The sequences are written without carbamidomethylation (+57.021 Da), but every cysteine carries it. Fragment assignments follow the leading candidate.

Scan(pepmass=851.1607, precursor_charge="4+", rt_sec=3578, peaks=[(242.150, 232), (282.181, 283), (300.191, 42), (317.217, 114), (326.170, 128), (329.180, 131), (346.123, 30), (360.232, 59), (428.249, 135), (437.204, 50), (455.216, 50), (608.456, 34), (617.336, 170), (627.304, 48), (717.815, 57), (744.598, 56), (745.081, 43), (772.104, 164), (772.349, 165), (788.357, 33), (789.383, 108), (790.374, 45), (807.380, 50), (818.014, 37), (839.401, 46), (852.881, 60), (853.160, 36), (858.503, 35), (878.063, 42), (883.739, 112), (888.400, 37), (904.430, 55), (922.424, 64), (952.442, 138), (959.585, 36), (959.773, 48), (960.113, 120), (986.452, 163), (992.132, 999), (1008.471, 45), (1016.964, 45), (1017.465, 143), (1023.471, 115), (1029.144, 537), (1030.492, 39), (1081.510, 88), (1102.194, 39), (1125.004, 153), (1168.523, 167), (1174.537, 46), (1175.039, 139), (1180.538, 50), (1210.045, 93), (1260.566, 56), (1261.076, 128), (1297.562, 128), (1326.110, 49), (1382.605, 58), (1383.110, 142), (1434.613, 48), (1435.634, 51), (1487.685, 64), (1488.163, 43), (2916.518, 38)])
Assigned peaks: 360.232 -> y3 +GKR, 617.336 -> y5 +QE, 789.383 -> y7 +GD, 952.442 -> y8 +Y, 1168.523 -> y10 +SE, 1297.562 -> y11 +E, 1434.613 -> y12 +H, 717.815 -> y12++, 888.400 -> y15++ +NNL, 1016.964 -> y17++ +KE, 1125.004 -> y19++ +TD, 1174.537 -> y20++ +V, 1210.045 -> y21++ +A, 1260.566 -> y22++ +T, 883.739 -> y23+++ +E, 1382.605 -> y24++ +D, 959.773 -> y25+++ +L, 1487.685 -> y26++ +P, 992.132 -> y26+++, 300.191 -> b3 +VSI, 428.249 -> b4 +Q, 772.349 -> y7-NH3, 282.181 -> b3-H2O, 242.150 -> int. IQ, 326.170 -> int. PLD, 329.180 -> int. SIQ, 346.123 -> int. DET, 455.216 -> int. PLDE, 960.113 -> y25+++ isotope, 1261.076 -> y22++ isotope, 1383.110 -> y24++ isotope
ID: VSIQPLDETAVTDKENNLHESEYGDQEGKR
Confidence: almost certain, 99%
Formula: C142H225N41O56
Error: +3.5 ppm
Cleavages seen: 18 of 29
Protein's organism: Homo sapiens

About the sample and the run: The analysed material came from Homo sapiens. Sample conditions: strain: LoVo. The digesting enzyme was trypsin. For these spectra the fragmentation method was HCD.